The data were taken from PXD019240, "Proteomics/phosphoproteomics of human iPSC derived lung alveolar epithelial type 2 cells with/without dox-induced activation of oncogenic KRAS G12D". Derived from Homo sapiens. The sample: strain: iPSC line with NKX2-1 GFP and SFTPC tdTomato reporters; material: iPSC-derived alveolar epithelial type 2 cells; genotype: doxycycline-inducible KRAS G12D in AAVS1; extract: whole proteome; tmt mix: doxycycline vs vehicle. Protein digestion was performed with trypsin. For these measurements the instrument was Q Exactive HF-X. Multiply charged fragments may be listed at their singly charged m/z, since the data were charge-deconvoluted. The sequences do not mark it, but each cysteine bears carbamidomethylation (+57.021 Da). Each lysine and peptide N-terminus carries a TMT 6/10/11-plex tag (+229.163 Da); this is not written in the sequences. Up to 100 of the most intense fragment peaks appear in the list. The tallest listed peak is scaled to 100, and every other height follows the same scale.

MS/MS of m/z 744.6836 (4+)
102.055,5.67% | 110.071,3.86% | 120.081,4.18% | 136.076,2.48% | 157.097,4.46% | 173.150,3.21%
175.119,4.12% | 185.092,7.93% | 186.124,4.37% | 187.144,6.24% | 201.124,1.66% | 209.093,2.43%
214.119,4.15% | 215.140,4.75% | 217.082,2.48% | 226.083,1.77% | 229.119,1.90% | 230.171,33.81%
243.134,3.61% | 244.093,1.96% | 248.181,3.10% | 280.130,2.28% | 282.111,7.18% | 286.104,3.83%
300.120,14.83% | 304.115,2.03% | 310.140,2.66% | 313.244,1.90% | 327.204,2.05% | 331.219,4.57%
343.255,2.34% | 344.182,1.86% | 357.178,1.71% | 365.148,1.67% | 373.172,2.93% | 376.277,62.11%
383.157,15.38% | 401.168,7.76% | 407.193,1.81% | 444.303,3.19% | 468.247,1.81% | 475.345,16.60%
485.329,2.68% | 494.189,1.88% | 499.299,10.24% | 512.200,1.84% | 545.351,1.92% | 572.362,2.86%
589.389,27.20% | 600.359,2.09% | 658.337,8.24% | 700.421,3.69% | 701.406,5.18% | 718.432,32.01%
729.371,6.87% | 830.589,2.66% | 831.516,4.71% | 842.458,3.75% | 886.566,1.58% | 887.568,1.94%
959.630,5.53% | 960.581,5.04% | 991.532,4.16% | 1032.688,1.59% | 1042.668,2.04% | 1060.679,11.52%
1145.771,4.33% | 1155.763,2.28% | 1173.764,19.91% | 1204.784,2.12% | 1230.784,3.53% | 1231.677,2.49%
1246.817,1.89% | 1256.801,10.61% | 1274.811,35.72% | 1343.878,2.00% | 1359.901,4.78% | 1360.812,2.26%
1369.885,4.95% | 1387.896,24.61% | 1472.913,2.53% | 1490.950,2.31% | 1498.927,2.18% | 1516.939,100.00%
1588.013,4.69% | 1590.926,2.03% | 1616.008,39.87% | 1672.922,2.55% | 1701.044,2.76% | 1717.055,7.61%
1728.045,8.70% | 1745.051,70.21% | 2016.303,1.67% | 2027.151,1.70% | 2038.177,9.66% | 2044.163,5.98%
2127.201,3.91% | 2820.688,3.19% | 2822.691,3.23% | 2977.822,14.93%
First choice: TLTGKTITLEVEPSDTIENVK (near certain, 99%)
PTMs: only the fixed ones | Bonds covered: 17 of 20 | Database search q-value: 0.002 | Observed mass: 2974.705 Da | Order not shown by the fragments: G4-K5, P13-D15
Peak identities: 102.055: immonium E; 157.097: int(PS-CO); 185.092: int(PS); 186.124: int(NV-CO); 187.144: int(LT-CO); 201.124: int(EV-CO); 214.119: int(NV); 215.140: int(LT); 217.082: int(DT); 226.083: int(EN-H2O); 229.119: int(EV); 230.171: intact tag; 243.134: int(LE); 244.093: int(EN); 282.111: int(PSD-H2O); 286.104: int(SDT-H2O); 300.120: int(PSD); 304.115: int(SDT); 331.219: b1; 344.182: int(TLE); 357.178: int(IEN); 376.277: y1; 401.168: int(PSDT); 444.303: b2; 475.345: y2; 545.351: b3; 572.362: y3-NH3; 589.389: y3; 700.421: y4-H2O; 701.406: y4-NH3; 718.432: y4; 831.516: y5; 842.458: y13-H2O 2+; 959.630: b5; 1032.688: a6; 1042.668: b6-H2O; 1060.679: b6; 1145.771: a7; 1155.763: b7-H2O; 1173.764: b7; 1231.677: y9; 1246.817: a8; 1256.801: b8-H2O; 1274.811: b8; 1359.901: a9; 1369.885: b9-H2O; 1387.896: b9; 1498.927: b10-H2O; 1516.939: b10; 1588.013: a11; 1616.008: b11; 1717.055: a12; 1745.051: b12; 2027.151: b15-NH3; 2044.163: b15; 2127.201: b16-H2O